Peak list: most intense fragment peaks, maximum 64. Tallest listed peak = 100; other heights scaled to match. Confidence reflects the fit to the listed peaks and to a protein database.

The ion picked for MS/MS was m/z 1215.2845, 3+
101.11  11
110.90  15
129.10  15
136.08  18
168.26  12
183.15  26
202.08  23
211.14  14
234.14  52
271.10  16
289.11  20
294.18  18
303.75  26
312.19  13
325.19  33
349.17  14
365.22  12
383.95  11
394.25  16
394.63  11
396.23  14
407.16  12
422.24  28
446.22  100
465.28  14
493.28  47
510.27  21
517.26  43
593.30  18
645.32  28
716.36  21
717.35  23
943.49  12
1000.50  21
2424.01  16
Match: SNSYVSPPNLAPVQANTLPLTAFNFGGAVAGAAPDSK
Match probability: 90%
PTMs: none | Elemental formula: C163H251N43O52 | Error: -0.0 ppm | Bonds covered: 10 of 36 | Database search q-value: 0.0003 | Protein: 2-oxoglutarate dehydrogenase, mitochondrial (Ogdh1, A8JNU6) | Position in protein: 86-122 | Precursor neutral mass: 3642.832 Da
Ions assigned:
- y4, 446.22
- y2, 234.14
- int PPNLA, 493.28
- y5, 517.26
- int PNL, 325.19
- int PPNL, 422.24
- y7, 645.32
- int LP-28, 183.15
- b2, 202.08
- y8, 716.36
- y12, 1000.50
- int PVQAN, 510.27
- b3, 289.11
- imm Y, 136.08
- int TLP-18, 294.18
- b3-18, 271.10
- y1-18, 129.10
- y3, 349.17
- int LP, 211.14
- int TLP, 312.19
- y11, 943.49
- imm K, 101.11

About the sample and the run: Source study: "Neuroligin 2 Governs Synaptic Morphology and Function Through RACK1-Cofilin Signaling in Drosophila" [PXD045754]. The biological material was derived from Drosophila melanogaster. Experimental condition: extract: affinity pull-down. Digest: trypsin. Instrument: Q Exactive, HCD.